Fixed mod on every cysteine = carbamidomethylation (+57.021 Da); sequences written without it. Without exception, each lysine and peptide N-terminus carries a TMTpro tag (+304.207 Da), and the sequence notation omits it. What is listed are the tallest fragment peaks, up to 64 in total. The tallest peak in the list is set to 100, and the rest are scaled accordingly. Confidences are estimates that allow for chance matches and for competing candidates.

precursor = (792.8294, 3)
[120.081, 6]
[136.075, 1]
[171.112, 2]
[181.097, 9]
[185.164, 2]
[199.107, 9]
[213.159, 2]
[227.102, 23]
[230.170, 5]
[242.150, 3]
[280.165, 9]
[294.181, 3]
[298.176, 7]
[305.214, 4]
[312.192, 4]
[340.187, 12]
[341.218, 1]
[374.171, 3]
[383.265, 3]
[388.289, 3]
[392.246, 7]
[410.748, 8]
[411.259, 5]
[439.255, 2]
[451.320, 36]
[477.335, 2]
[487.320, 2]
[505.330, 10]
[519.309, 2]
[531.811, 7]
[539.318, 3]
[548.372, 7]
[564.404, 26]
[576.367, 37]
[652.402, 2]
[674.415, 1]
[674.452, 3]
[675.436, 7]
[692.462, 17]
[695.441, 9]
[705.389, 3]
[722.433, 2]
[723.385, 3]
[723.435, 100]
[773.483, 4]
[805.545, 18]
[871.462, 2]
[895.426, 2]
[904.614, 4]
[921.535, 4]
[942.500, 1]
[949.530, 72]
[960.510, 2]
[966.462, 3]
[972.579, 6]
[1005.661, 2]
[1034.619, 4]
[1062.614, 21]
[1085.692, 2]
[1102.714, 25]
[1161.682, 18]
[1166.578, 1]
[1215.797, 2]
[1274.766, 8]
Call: SIAFPELVLPTVLQLK - almost certain
Mods: only the fixed ones | Calculated mass: 2375.4689 Da | Precursor mass error: -1.1 ppm | Intensity explained: 90% | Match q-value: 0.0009 | Protein match: Nucleolar complex protein 2 homolog (Noc2l, Q9WV70) | Protein positions: 541-556 | Protein's organism: Mus musculus | Precursor neutral mass: 2375.466 Da
Identified fragments:
  120.081 imm F
  171.112 int. PT-28
  181.097 int. PT-18
  185.164 int. LV-28
  199.107 int. PT
  213.159 int. LV
  227.102 int. PE
  242.150 int. LQ
  280.165 int. PTV-18
  294.181 int. LPT-18
  298.176 int. PTV
  305.214 intact tag
  312.192 int. LPT
  340.187 int. PEL
  341.218 int. VLQ
  374.171 int. FPE
  392.246 b1
  411.259 int. VLPT
  439.255 int. PELV
  451.320 y1
  477.335 a2
  487.320 b2-18
  505.330 b2
  539.318 int. PTVLQ
  548.372 a3
  564.404 y2
  576.367 b3
  652.402 int. PTVLQL
  674.452 y3-18
  675.436 y3-17
  692.462 y3
  695.441 a4
  723.435 b4
  805.545 y4
  904.614 y5
  921.535 a6
  949.530 b6
  1005.661 y6
  1034.619 a7
  1062.614 b7
  1085.692 y7-17
  1102.714 y7
  1161.682 b8
  1215.797 y8
  1274.766 b9

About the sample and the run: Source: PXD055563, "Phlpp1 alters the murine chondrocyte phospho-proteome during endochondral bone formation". Taxon: Mus musculus. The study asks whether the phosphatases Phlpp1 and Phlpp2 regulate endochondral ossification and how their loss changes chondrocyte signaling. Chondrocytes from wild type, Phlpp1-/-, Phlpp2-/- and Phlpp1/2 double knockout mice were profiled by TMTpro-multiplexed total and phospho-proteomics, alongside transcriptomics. Conditions of this sample: material: chondrocytes; extract: total protein (unenriched); fraction: 01. The protein sample was treated with trypsin for digestion. Data were collected on Orbitrap Fusion Lumos.